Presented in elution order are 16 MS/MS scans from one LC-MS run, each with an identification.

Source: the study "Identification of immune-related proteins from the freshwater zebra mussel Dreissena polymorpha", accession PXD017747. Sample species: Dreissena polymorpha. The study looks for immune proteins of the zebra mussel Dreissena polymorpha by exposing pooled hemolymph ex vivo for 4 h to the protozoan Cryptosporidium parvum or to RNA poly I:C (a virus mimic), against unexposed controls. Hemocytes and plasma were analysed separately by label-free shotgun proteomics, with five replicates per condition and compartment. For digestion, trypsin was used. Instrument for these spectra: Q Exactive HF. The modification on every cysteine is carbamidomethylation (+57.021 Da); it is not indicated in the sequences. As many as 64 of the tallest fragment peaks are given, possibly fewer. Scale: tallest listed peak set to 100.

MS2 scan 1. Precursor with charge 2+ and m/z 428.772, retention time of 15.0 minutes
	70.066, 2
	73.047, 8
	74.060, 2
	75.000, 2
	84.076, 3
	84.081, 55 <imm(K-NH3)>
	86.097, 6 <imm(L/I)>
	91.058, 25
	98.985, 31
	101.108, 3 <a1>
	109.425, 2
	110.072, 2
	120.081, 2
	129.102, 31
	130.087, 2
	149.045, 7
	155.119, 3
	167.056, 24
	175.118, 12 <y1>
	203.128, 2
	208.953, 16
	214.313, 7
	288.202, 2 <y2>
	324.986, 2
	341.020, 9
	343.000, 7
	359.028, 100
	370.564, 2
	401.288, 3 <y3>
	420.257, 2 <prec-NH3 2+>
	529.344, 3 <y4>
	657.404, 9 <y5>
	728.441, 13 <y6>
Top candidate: KAQQLIR
Assignment confidence: good
Runners-up: none in contention
Modifications: none
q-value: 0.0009
Order not shown by the fragments: none

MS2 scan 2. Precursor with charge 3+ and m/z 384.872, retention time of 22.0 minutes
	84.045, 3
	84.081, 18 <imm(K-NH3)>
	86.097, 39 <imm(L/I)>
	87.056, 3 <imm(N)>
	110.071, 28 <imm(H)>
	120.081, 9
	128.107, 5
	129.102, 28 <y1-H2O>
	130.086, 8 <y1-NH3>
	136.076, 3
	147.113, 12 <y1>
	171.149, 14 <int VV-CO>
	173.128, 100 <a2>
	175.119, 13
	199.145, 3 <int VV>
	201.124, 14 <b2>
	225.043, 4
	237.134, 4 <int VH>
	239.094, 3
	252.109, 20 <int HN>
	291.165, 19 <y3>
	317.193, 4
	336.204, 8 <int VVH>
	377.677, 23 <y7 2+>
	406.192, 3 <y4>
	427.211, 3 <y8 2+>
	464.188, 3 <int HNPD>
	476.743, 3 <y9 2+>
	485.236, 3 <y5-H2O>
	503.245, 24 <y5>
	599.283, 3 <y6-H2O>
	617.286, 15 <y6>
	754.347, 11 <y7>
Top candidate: SIVVHNPDGSK
Assignment confidence: firm
Runners-up: none in contention
Modifications: none
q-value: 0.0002
Order not shown by the fragments: S1-I2, G9-S10

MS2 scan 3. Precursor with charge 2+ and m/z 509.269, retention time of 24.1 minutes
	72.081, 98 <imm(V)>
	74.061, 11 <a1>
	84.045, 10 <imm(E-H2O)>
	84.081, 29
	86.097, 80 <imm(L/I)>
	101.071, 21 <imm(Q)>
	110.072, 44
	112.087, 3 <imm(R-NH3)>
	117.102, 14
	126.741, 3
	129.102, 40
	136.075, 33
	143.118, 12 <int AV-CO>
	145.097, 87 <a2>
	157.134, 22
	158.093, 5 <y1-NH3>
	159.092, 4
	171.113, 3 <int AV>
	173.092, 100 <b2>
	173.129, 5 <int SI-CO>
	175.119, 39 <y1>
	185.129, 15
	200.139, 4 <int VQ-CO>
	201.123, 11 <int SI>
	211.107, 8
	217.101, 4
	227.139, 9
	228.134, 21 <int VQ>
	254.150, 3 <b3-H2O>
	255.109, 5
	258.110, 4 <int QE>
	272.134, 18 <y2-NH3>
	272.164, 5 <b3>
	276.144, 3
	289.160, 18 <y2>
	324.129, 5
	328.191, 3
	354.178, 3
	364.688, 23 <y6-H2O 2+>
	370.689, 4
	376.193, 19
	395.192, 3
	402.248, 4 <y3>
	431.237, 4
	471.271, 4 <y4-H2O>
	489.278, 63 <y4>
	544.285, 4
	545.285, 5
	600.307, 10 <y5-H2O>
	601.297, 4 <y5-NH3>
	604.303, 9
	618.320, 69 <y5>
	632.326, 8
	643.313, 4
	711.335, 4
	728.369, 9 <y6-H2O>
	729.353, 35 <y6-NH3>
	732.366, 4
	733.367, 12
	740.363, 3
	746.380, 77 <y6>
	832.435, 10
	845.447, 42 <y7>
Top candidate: TAVQESINR
Assignment confidence: firm
Runners-up: none in contention
Modifications: none
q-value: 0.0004
Order not shown by the fragments: T1-A2

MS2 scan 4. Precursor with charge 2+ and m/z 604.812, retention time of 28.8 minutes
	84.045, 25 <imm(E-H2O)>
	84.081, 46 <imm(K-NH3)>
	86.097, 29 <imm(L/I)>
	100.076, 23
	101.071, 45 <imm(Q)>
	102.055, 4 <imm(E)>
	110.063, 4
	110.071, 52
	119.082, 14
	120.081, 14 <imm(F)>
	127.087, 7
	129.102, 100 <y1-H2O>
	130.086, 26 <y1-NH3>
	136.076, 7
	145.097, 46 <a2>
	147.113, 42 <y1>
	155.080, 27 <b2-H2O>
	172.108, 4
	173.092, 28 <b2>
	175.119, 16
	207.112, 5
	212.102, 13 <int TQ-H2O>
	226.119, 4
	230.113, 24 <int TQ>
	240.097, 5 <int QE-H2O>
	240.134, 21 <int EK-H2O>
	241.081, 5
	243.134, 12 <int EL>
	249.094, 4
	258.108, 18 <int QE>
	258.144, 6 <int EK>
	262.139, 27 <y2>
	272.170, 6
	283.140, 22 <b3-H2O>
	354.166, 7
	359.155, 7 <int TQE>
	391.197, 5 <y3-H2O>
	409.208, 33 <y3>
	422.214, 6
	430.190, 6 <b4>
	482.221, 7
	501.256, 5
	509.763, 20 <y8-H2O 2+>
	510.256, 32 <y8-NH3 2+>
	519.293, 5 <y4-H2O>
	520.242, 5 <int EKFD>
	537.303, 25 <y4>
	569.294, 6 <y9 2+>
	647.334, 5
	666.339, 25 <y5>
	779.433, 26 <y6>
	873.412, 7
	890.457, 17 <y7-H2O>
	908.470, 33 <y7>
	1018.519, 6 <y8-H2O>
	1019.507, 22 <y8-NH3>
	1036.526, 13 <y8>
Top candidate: ATQELEKFDK
Assignment confidence: firm
Runners-up: none in contention
Modifications: none
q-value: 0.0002
Order not shown by the fragments: none

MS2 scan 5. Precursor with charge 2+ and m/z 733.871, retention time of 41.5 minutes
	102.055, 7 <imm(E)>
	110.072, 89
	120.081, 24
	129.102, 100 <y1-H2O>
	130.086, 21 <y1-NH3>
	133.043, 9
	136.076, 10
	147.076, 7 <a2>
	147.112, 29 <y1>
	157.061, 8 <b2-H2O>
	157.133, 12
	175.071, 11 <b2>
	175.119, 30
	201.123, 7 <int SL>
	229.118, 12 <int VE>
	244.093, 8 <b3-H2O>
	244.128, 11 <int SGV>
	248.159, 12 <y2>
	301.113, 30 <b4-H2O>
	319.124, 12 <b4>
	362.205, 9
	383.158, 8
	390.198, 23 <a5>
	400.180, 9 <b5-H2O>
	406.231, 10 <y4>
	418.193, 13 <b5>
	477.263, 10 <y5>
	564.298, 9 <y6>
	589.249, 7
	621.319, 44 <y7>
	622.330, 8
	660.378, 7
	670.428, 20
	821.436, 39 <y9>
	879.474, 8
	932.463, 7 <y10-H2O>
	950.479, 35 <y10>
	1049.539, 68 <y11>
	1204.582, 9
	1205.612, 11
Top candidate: SSSGVVESLGSASATK
Assignment confidence: firm
Runners-up: none in contention
Modifications: none
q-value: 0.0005
Order not shown by the fragments: S3-G4, S8-L9, S13-A14

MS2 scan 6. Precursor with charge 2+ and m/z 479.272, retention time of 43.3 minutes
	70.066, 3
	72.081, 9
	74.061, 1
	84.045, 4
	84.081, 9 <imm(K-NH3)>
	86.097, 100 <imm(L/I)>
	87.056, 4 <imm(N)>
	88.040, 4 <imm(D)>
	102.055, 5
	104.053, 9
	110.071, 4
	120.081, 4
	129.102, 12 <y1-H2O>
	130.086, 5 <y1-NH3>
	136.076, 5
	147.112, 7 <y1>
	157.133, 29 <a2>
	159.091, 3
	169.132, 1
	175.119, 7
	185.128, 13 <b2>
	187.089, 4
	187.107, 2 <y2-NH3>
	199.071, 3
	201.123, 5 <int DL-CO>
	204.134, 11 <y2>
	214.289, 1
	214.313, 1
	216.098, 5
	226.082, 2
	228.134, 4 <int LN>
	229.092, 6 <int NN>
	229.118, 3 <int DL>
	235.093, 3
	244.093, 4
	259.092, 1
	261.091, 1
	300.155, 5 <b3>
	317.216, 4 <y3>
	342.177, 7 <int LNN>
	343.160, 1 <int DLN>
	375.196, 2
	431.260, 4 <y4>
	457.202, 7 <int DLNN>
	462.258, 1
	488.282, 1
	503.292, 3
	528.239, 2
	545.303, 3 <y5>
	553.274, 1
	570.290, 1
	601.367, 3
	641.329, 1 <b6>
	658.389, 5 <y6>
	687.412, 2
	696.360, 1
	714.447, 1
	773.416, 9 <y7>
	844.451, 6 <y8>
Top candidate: LADLNNIGK
Assignment confidence: firm
Runners-up: none in contention
Modifications: none
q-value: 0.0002
Order not shown by the fragments: none

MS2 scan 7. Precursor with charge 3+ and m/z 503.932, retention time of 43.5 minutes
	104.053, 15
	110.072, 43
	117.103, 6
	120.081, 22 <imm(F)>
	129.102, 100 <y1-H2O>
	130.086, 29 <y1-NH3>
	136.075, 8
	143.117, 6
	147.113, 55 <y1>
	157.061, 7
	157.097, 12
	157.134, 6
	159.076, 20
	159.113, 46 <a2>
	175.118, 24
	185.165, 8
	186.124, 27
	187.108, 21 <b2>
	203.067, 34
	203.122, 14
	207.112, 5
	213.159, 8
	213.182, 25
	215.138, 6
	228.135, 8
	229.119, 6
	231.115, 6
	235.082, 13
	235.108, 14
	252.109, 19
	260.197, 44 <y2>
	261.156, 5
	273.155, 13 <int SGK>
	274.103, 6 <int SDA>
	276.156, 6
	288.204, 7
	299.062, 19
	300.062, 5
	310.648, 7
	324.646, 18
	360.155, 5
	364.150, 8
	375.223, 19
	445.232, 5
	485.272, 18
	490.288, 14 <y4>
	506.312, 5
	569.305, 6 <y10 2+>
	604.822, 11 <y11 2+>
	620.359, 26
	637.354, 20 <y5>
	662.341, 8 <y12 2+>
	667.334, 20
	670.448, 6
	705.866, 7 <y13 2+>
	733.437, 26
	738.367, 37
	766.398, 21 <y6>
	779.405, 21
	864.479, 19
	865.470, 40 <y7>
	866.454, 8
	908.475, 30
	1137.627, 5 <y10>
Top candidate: VSDASGKVEFTELK
Assignment confidence: firm
Runners-up: none in contention
Modifications: none
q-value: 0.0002
Order not shown by the fragments: S5-K7, T11-E12

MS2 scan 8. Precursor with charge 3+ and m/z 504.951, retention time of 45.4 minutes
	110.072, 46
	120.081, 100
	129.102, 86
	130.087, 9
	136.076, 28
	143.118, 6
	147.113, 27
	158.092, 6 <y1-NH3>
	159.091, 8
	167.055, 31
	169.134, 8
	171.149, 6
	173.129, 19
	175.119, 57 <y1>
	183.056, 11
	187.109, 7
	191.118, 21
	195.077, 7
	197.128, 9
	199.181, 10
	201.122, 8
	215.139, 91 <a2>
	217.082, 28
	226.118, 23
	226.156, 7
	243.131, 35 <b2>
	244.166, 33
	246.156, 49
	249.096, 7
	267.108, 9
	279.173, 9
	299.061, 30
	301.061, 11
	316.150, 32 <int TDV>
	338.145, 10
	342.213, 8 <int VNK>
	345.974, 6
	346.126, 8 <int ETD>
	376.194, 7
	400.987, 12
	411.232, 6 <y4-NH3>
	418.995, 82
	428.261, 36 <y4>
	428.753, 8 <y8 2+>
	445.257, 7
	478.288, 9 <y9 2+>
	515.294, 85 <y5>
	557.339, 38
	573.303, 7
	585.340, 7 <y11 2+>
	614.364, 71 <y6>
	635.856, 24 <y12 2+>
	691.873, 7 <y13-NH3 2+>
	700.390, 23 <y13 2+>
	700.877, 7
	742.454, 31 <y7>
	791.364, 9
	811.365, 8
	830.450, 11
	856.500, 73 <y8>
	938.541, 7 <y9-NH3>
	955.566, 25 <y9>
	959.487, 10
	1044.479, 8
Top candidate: LETDVVNKVSPVGR
Assignment confidence: firm
Runners-up: none in contention
Modifications: none
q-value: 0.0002
Order not shown by the fragments: D4-V5, P11-G13

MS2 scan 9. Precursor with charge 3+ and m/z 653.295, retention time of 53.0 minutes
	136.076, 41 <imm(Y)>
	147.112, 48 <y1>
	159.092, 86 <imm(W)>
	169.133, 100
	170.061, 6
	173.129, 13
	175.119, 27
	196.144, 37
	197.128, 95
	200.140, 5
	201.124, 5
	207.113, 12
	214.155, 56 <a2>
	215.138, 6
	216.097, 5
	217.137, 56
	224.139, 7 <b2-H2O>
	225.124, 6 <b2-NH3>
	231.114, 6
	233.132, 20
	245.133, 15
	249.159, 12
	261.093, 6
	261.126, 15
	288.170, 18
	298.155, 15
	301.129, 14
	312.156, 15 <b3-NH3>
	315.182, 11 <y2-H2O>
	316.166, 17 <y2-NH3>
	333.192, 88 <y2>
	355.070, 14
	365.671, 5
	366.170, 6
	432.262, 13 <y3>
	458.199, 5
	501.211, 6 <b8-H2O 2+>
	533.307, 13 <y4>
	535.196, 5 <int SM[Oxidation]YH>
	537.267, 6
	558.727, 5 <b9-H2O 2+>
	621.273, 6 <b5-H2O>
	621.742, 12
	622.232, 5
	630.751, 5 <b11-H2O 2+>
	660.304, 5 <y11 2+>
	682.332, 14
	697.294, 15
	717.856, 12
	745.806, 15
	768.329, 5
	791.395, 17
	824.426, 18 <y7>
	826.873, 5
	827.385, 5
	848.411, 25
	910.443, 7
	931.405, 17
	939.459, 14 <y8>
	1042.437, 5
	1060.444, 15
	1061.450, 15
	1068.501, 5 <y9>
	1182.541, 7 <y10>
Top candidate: QISM[Oxidation]YHNEDGSFTVWK
Assignment confidence: firm
Runners-up: none in contention
Modifications: oxidation on M4
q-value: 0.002
Order not shown by the fragments: Q1-Y5, G10-F12
Likely co-fragmented peptide: LMEYACNFEK/2 at m/z 652.79, with b2 245.133 | y4 537.267 | y5 697.294 | y6 768.329 | y8 1060.444

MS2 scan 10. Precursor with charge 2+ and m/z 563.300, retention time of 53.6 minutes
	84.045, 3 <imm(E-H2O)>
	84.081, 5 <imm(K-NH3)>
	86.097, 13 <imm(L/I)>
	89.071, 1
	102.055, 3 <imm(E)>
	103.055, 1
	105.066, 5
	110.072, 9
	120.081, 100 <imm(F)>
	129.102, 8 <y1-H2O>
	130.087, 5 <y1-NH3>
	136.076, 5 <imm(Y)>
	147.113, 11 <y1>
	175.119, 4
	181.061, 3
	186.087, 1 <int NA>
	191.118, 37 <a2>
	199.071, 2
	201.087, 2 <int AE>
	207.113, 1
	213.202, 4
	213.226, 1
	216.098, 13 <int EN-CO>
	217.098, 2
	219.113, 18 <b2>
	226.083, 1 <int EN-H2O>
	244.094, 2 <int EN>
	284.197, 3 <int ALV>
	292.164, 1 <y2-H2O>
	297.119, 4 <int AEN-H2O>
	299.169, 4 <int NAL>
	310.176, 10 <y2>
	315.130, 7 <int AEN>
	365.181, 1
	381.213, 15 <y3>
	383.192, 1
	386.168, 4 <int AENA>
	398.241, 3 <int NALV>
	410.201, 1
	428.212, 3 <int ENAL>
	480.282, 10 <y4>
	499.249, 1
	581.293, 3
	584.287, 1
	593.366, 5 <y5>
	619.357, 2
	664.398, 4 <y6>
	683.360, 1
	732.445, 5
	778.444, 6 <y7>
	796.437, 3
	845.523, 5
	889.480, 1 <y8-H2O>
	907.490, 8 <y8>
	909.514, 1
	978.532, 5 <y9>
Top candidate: FAENALVAYK
Assignment confidence: firm
Runners-up: none in contention
Modifications: none
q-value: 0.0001
Order not shown by the fragments: none

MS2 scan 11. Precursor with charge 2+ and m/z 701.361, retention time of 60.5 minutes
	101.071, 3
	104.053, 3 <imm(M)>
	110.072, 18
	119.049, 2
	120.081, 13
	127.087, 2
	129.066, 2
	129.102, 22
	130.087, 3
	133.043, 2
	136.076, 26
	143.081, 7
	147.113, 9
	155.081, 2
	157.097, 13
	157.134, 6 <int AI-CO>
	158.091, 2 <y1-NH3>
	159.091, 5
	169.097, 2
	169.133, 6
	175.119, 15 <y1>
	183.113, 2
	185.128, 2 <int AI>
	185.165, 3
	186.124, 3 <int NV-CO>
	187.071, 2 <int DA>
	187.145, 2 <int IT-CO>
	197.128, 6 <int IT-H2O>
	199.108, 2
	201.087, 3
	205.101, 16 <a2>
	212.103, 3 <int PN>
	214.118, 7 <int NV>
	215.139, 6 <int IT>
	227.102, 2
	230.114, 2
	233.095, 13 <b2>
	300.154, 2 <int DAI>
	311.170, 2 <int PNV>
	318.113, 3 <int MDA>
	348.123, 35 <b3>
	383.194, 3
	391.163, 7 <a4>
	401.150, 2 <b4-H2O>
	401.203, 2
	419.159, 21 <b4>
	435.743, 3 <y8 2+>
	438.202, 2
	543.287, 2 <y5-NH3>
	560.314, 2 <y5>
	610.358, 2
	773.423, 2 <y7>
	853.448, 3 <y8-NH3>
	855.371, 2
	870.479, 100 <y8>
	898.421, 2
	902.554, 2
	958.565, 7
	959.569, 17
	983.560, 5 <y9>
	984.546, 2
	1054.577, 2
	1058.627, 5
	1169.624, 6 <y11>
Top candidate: TMDAIPNVNGITR
Assignment confidence: firm
Runners-up: none in contention
Modifications: none
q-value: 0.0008
Order not shown by the fragments: T1-M2, N7-V8, N9-T12

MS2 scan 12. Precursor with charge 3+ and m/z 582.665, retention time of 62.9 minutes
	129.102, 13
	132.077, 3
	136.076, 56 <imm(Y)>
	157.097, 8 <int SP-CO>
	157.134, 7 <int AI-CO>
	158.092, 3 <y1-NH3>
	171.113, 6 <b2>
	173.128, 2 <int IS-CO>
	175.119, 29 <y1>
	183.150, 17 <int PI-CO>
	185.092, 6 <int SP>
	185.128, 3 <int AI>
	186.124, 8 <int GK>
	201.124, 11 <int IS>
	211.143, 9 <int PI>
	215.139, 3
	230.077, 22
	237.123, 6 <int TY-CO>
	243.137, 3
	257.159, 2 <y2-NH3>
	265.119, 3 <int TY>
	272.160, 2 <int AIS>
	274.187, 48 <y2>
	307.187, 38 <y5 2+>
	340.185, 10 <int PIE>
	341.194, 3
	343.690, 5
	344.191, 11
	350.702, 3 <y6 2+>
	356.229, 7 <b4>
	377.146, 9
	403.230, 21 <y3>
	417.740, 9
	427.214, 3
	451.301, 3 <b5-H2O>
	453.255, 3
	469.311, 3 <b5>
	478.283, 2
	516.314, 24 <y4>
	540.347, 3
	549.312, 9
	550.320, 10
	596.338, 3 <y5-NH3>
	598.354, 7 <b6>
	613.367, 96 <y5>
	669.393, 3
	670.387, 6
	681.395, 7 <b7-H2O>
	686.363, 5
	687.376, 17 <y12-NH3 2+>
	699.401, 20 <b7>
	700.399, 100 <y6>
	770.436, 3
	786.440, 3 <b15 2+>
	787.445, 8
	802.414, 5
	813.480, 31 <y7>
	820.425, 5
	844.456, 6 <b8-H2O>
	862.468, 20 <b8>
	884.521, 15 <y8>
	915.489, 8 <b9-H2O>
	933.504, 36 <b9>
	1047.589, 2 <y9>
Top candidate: LGGKLETYAISPIEVR
Assignment confidence: firm
Runners-up: none in contention
Modifications: none
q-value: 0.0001
Order not shown by the fragments: L1-G2, G3-K4

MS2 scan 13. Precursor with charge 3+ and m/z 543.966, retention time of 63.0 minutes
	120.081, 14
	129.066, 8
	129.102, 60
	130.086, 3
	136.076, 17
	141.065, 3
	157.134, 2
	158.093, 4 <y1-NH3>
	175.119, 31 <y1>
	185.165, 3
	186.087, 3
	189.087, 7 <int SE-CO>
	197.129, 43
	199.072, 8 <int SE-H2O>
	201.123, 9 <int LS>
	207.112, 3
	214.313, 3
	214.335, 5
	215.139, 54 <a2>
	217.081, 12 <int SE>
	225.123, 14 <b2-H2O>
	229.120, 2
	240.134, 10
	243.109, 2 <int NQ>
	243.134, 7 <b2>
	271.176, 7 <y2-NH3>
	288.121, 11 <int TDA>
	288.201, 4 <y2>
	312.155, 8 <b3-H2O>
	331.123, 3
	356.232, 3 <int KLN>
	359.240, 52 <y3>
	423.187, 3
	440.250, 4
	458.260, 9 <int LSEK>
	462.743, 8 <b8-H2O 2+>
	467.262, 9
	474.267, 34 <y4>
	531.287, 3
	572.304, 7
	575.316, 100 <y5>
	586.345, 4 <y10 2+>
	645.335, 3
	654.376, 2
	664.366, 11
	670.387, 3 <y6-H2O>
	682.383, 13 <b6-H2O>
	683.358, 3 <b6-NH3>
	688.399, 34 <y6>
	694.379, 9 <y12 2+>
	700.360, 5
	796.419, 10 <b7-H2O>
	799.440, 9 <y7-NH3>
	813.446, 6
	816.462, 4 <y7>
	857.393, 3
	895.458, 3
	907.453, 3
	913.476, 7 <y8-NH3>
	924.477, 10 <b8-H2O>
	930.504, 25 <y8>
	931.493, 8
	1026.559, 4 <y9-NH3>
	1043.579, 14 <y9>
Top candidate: ELSEKLNQLTDAIR
Assignment confidence: firm
Runners-up: none in contention
Modifications: none
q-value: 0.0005
Order not shown by the fragments: E1-L2, S3-E4

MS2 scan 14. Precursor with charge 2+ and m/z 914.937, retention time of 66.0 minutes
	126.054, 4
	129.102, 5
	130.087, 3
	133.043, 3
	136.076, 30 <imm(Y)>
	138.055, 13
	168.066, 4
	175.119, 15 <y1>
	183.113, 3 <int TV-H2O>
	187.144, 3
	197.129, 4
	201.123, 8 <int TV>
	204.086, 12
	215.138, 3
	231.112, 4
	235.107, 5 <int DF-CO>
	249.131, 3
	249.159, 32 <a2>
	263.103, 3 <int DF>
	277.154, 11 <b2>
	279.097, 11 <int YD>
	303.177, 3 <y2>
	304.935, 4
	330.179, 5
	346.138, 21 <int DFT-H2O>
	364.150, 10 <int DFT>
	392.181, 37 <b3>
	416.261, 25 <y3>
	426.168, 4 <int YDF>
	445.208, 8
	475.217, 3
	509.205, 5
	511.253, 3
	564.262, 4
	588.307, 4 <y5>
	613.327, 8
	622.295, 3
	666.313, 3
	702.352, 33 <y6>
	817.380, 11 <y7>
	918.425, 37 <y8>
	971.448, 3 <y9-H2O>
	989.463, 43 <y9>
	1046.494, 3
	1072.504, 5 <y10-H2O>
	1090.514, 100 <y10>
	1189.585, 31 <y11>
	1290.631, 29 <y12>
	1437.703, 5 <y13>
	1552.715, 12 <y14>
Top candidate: LYDFTVTATDNGDIQR
Assignment confidence: firm
Runners-up: none in contention
Modifications: none
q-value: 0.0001
Order not shown by the fragments: L1-Y2, G12-D13

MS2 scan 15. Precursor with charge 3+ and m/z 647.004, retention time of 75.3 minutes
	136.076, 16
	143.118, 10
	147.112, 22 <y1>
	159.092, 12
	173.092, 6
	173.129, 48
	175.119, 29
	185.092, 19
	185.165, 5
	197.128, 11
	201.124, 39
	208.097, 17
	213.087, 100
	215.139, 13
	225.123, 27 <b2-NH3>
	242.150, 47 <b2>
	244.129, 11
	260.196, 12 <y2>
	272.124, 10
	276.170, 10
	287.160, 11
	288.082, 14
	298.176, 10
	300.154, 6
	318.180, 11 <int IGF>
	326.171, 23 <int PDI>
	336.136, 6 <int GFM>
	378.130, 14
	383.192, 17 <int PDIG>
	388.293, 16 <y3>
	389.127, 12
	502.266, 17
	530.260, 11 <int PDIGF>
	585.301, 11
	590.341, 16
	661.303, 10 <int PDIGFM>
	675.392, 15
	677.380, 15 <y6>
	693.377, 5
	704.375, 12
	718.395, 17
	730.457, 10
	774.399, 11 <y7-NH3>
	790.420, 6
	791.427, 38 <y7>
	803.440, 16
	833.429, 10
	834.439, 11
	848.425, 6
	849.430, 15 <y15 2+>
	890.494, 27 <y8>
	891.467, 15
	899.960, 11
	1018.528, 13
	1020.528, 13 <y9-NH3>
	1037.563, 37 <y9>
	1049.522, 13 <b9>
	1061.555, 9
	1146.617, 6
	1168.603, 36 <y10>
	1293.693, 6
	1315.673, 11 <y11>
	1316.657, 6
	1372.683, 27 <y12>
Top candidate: IQPDIGFMFVNSSDKIK
Assignment confidence: firm
Runners-up: none in contention
Modifications: none
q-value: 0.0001
Order not shown by the fragments: I1-Q2, P3-I5, S12-D14

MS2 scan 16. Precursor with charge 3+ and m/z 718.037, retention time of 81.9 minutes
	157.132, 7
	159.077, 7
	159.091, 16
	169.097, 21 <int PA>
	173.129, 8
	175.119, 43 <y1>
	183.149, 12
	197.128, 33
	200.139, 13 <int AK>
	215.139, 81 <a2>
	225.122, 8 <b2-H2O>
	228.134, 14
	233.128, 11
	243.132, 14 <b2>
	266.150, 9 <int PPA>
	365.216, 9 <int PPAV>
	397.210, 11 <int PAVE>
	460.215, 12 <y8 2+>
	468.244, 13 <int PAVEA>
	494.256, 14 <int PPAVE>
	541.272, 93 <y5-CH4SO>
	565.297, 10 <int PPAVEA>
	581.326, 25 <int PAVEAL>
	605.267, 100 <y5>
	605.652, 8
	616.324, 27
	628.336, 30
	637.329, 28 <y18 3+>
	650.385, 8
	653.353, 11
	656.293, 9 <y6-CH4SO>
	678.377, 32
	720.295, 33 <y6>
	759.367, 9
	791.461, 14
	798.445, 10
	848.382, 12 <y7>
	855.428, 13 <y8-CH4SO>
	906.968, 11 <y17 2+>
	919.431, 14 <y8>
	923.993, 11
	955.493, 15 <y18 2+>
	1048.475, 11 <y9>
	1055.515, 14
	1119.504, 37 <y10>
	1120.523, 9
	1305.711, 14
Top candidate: ELPPAVEALLAEAKDPM[Oxidation]ADR
Assignment confidence: good
Runners-up: none in contention
Modifications: oxidation on M17
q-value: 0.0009
Order not shown by the fragments: E1-L2, P4-L10, P16-D19